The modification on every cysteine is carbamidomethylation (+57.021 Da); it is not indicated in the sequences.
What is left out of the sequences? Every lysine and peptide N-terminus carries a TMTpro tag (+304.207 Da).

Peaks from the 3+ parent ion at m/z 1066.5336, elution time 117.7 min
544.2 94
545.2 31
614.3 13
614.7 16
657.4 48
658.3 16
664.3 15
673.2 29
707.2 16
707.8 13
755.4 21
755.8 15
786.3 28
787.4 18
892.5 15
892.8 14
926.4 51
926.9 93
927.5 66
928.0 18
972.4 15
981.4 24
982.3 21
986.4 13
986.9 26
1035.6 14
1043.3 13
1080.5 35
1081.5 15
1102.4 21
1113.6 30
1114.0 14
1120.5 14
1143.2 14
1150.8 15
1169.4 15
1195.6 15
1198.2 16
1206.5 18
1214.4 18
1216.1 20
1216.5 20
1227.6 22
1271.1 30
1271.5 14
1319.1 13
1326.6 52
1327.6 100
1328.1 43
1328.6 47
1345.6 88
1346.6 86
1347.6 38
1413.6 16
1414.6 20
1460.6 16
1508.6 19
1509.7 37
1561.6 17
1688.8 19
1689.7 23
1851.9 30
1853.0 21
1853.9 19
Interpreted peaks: 544.2 = y5; 657.4 = y6; 786.3 = y7; 972.4 = y9; 1345.6 = y12; 673.2 = y12^2+; 1508.6 = y13; 755.4 = y13^2+; 892.5 = y15^2+; 1216.5 = y21^2+; 981.4 = b6; 1080.5 = b7; 1227.6 = b8; 614.3 = b8^2+; 1326.6 = b9; 1413.6 = b10; 1688.8 = b12; 1851.9 = b13; 926.9 = b13^2+; 1206.5 = b18^2+; 1271.1 = b19^2+; 1327.6 = b20^2+; 1102.4 = y10-17; 664.3 = y12-18^2+ or b9^2+; 545.2 = y5 isotope; 658.3 = y6 isotope; 787.4 = y7 isotope; 1081.5 = b7 isotope; 1346.6 = y12 isotope; 1689.7 = b12 isotope; 1853.0 = b13 isotope
Ranked matches:
- EIM[+15.9949]ASEVFVSFQYPEFSVELPNTGR isolated at M+1 [tentative]
- EIM[+15.9949]ASEVFVSFQ[+0.9840]YPEFSVELPNTGR [speculative]
Deamidation and a 13C precursor both add about 1 Da.

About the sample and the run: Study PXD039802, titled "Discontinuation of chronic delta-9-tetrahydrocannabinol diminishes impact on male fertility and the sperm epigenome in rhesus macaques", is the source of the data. The sample material stems from Macaca mulatta. The digestion used trypsin. Acquired on Orbitrap Fusion. Fragments were measured at unit resolution, so match them within 0.5 m/z.